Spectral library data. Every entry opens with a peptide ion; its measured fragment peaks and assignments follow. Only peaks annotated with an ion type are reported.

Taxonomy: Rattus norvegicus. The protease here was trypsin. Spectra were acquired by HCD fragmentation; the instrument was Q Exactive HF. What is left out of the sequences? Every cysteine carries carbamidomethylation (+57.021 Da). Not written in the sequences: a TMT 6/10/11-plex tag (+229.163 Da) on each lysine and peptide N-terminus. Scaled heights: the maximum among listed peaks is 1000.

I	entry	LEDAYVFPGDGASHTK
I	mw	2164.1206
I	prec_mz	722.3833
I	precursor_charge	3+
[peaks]
{110.072, 407} = immonium H, {120.081, 881} = immonium F, {136.076, 417} = immonium Y, {225.099, 56} = SH internal, {230.171, 689} = whole tag,
{270.108, 127} = PGD internal, {298.690, 81} = y3-H2O++, {307.695, 128} = y3++, {315.260, 130} = a1, {327.131, 118} = PGDG internal,
{342.206, 87} = y4-H2O++, {343.255, 271} = b1, {351.212, 129} = y4++, {376.276, 582} = y1, {398.167, 73} = PGDGA internal,
{406.236, 63} = y6-H2O++, {415.241, 271} = y6++, {472.300, 74} = b2, {477.324, 510} = y2, {501.266, 86} = y8++,
{540.788, 175} = y9-H2O++, {549.792, 827} = y9++, {587.327, 268} = b3, {623.327, 244} = y10++, {658.362, 468} = b4,
{772.448, 56} = y5, {793.428, 83} = a5, {821.426, 1000} = b5, {829.477, 164} = y6, {892.505, 87} = a6,
{920.495, 973} = b6, {944.496, 75} = y7, {1001.524, 184} = y8, {1039.564, 68} = a7, {1067.564, 540} = b7,
{1080.565, 80} = y9-H2O, {1098.577, 582} = y9, {1245.638, 64} = y10, {1336.659, 86} = b10
Est. probability: 99%

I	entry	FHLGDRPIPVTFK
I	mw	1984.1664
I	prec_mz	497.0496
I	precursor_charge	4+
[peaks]
{110.072, 99} = immonium H, {120.081, 978} = immonium F, {171.113, 62} = LG internal, {230.171, 213} = whole tag, {257.653, 76} = b2++,
{262.177, 30} = y2++, {376.276, 1000} = y1, {377.238, 75} = b1, {389.228, 121} = b8+++, {421.580, 104} = b9+++,
{478.269, 57} = b6++, {514.299, 226} = b2, {523.345, 620} = y2, {526.794, 31} = b7++, {583.338, 799} = b8++,
{606.382, 45} = y3-H2O, {624.393, 566} = y3, {631.868, 74} = b9++, {679.904, 65} = y10++, {681.403, 152} = b10++,
{722.919, 77} = b11-H2O++, {731.926, 48} = b11++, {799.424, 33} = b5
Est. probability: 99%

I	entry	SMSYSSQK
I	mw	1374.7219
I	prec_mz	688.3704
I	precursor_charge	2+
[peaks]
{104.052, 53} = immonium M, {136.076, 61} = immonium Y, {230.170, 1000} = whole tag, {317.203, 283} = b1, {376.278, 341} = y1,
{448.241, 115} = b2, {504.328, 76} = y2, {535.274, 120} = b3, {591.362, 97} = y3, {660.386, 90} = y4-H2O,
{678.398, 137} = y4, {698.333, 195} = b4, {841.452, 89} = y5, {872.414, 78} = b6, {928.485, 164} = y6,
{1000.463, 75} = b7
Est. probability: 99%

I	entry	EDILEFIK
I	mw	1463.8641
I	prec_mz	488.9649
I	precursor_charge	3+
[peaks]
{102.055, 117} = immonium E, {120.081, 532} = immonium F, {230.171, 280} = whole tag, {376.276, 1000} = y1, {474.242, 313} = b2,
{559.328, 21} = a3, {587.325, 405} = b3, {636.430, 181} = y3, {700.409, 241} = b4, {747.463, 28} = y4-H2O,
{765.470, 56} = y4, {801.458, 27} = a5, {829.453, 331} = b5, {948.525, 23} = a6, {976.521, 58} = b6
Est. probability: 98%